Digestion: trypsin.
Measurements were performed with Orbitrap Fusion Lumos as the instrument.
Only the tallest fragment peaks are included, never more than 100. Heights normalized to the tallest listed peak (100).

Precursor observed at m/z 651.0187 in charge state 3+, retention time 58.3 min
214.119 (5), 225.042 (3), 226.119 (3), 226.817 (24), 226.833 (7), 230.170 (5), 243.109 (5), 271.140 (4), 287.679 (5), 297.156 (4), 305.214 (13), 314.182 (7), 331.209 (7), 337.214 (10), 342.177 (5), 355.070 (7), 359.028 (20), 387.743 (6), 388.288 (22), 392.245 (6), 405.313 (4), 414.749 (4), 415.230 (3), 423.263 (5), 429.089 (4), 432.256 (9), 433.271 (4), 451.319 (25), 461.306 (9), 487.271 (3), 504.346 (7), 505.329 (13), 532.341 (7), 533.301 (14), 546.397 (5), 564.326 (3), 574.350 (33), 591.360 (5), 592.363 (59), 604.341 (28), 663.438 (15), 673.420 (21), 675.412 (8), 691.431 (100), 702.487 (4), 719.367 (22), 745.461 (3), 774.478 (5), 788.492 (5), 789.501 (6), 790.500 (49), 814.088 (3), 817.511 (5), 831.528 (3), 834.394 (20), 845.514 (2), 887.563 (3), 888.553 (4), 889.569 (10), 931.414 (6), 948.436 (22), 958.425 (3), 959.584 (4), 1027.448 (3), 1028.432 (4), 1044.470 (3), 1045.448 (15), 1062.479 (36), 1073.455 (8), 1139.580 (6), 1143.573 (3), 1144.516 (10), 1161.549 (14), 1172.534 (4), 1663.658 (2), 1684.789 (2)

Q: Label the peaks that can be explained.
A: VN internal at 214.119, tag ion at 305.214, y3-NH3 at 314.182, y3 at 331.209, b1 at 392.245, y4-NH3 at 415.230, y4 at 432.256, b2 at 505.329, y5 at 533.301, b3-H2O at 574.350, b3 at 592.363, y6 at 604.341, a4 at 663.438, b4-H2O at 673.420, b4 at 691.431, y7 at 719.367, b5 at 790.500, y8 at 834.394, b6 at 889.569, y9-NH3 at 931.414, y9 at 948.436, y10-H2O at 1044.470, y10-NH3 at 1045.448, y10 at 1062.479, y11-NH3 at 1144.516, y11 at 1161.549

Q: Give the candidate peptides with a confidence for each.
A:
* [+304.2071]-SISVVVNNDDATTGVR: 0.99

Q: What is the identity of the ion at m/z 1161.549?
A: m/z 1161.549 is y11: the last 11 residues (VNNDDATTGVR), charge 1+.

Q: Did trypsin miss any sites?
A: No missed sites.

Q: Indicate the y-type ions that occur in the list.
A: y3, y4, y5, y6, y7, y8, y9, y10 and y11.

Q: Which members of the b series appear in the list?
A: b1, b2, b3, b4, b5 and b6.